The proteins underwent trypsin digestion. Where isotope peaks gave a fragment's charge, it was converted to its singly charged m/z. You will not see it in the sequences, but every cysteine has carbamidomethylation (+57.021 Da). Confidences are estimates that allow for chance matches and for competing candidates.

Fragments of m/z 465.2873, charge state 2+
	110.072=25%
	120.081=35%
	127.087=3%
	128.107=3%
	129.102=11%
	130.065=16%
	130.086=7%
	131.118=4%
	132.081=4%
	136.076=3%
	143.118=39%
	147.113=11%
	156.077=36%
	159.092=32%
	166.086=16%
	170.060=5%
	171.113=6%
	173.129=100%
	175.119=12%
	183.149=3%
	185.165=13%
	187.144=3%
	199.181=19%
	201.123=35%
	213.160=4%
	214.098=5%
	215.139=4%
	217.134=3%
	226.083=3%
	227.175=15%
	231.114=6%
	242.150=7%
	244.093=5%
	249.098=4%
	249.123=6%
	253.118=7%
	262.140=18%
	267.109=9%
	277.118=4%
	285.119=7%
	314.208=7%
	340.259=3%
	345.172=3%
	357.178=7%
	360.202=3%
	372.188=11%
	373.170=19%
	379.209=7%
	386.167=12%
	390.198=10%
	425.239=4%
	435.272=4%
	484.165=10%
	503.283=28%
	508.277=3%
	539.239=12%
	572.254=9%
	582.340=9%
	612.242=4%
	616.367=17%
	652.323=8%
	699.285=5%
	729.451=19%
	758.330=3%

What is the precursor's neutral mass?
Result 928.560 Da; calc: (m/z − 1.00728) × 2.

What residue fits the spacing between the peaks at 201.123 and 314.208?
They sit 113.085 apart, and that matches leucine or isoleucine (L/I) (residue mass 113.084).

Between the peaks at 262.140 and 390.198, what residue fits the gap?
Here the gap is 128.058, a match for glutamine (Q) with its residue mass of 128.059.

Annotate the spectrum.
129.102 y1-H2O, 130.086 y1-NH3, 147.113 y1, 173.129 a2, 201.123 b2, 262.140 y2, 314.208 b3, 340.259 int. LLI, 357.178 int. LQD, 372.188 y3-H2O, 373.170 y3-NH3, 390.198 y3, 503.283 y4, 616.367 y5, 729.451 y6

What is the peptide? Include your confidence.
#1 SLLILQDK 0.99

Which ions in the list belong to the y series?
y1, y2, y3, y4, y5 and y6.

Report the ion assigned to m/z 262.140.
It is y2 at m/z 262.140: the last 2 residues (DK), charge 1+.